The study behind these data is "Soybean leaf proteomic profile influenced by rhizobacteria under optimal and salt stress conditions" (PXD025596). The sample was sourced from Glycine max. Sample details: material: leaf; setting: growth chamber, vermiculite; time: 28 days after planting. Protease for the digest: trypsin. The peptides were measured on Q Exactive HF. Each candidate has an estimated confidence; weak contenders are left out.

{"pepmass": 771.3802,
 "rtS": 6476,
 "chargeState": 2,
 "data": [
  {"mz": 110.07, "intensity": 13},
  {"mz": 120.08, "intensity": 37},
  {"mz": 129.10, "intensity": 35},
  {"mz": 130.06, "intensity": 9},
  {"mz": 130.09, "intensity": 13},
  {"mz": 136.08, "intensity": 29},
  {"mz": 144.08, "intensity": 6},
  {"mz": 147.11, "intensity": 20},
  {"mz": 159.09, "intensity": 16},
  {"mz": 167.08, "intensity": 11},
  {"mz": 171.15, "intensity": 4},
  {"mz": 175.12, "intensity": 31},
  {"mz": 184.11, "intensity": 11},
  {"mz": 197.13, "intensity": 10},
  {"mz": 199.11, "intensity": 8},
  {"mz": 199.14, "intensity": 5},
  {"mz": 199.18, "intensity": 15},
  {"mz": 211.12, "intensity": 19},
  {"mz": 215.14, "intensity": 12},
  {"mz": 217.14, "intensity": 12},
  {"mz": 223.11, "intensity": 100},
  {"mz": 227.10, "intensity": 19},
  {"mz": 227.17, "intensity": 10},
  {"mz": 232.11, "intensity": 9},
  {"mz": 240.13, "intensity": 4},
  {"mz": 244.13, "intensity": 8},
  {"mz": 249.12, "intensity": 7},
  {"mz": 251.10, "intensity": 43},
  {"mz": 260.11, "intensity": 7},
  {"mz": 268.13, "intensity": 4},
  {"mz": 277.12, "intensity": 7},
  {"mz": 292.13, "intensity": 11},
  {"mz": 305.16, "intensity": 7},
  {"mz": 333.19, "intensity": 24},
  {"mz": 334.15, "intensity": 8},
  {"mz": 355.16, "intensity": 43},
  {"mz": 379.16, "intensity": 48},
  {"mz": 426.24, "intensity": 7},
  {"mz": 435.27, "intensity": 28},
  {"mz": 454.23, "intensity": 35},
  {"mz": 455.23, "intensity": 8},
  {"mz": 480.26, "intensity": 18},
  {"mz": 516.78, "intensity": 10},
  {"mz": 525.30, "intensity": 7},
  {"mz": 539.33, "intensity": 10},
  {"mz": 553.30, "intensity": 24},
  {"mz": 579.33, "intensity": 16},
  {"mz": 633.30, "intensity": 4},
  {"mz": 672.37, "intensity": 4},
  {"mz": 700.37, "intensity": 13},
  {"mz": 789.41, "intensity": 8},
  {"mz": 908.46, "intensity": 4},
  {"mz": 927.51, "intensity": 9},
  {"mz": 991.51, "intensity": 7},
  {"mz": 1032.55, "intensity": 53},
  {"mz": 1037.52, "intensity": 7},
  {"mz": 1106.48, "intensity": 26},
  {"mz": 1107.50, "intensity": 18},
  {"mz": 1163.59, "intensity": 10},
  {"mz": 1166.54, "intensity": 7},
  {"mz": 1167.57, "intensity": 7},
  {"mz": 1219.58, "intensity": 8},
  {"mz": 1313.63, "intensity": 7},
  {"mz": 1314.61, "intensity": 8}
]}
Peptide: SYQMPEQVVFWK (0.99)
Calculated mass: 1540.7384 Da | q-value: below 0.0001 | Precursor neutral mass: 1540.746 Da
Assigned peaks:
147.11: y(1)
333.19: y(2)
480.26: y(3)
579.33: y(4)
1032.55: y(8)
516.78: y(8)++
1163.59: y(9)
251.10: b(2)
379.16: b(3)
129.10: y(1)-H2O
130.09: y(1)-NH3
223.11: a(2)
171.15: int VV-CO
199.11: int PE-CO
199.14: int VV
227.10: int PE
232.11: int QM-CO
260.11: int QM
292.13: int YQ
334.15: int FW
355.16: int PEQ
454.23: int PEQV
553.30: int PEQVV
700.37: int PEQVVF
120.08: immonium F
136.08: immonium Y
159.09: immonium W